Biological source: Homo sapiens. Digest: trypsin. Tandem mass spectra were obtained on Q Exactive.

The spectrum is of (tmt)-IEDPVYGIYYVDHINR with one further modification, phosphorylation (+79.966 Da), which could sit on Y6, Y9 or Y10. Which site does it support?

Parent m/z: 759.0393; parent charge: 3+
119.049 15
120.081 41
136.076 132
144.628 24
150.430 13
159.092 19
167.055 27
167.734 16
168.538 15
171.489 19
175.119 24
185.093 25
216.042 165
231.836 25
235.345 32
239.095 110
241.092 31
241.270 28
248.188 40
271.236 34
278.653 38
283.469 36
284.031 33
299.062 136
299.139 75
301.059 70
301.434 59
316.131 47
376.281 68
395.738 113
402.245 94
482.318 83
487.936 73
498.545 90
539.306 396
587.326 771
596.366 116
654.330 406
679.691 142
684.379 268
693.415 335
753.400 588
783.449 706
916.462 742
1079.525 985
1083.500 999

It is on Y6, making the peptide (tmt)-IEDPVY(ph)GIYYVDHINR. The ion evidence from y8 at 1079.525 and b7 at 1083.500 matches a modified Y6 and not a modification on Y9. Judged by y7 at 916.462, y8 at 1079.525 and b7 at 1083.500, the fit is to Y6 and not to Y10.

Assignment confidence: 99%
Labelled peaks:
mz,ion
175.119,y1 +R
402.245,y3 +IN
539.306,y4 +H
654.330,y5 +D
753.400,y6 +V
916.462,y7 +Y
1079.525,y8 +Y
587.326,b3 +(tmt)-IED
684.379,b4 +P
783.449,b5 +V
1083.500,b7 +Y(ph)G
301.059,int. Y(ph)G
136.076,Imm-Y
216.042,Imm-Y(ph)